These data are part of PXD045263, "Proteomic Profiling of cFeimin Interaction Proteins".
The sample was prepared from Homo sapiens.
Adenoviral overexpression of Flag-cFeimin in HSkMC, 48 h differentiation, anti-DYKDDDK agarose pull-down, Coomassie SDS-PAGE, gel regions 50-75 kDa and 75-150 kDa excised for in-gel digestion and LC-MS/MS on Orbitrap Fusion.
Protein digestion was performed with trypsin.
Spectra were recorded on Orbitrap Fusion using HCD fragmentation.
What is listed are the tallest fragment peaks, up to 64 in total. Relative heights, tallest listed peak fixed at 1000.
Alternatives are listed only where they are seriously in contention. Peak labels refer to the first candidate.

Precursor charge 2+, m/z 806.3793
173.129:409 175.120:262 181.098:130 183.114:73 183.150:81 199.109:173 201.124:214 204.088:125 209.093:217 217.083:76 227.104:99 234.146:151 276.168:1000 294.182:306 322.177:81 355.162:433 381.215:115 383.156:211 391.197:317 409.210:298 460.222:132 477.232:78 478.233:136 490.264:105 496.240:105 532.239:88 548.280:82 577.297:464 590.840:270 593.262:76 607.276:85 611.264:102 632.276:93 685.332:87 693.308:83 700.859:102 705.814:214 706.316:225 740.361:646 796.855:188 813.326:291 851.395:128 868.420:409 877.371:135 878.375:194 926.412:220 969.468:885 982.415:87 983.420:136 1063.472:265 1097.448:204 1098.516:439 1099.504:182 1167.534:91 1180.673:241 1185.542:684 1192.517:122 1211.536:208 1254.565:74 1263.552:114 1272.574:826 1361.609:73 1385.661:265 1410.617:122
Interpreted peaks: 175.120 y1, 276.168 y2, 391.197 y3, 490.264 y4, 577.297 y5, 740.361 y6, 868.420 y7, 969.468 y8, 1098.516 y9, 1185.542 y10, 1272.574 y11, 1385.661 y12, 227.104 b2, 851.395 y7-NH3, 1167.534 y10-H2O, 1254.565 y11-H2O, 209.093 b2-H2O, 322.177 b3-H2O, 409.210 b4-H2O, 496.240 b5-H2O, 199.109 a2, 173.129 int(LS-CO), 183.114 int(LS-H2O), 201.124 int(LS), 217.083 int(SE), 478.233 int(QYSV)
Proposed sequence: EPLSSETQYSVDTR, almost certain
PTMs: none | Calculated monoisotopic mass: 1610.7424 Da | Error: +1.0 ppm | Intensity explained: 58% | Bond coverage: 12 of 13 | Precursor neutral mass: 1610.744 Da | Order not shown by the fragments: E1-P2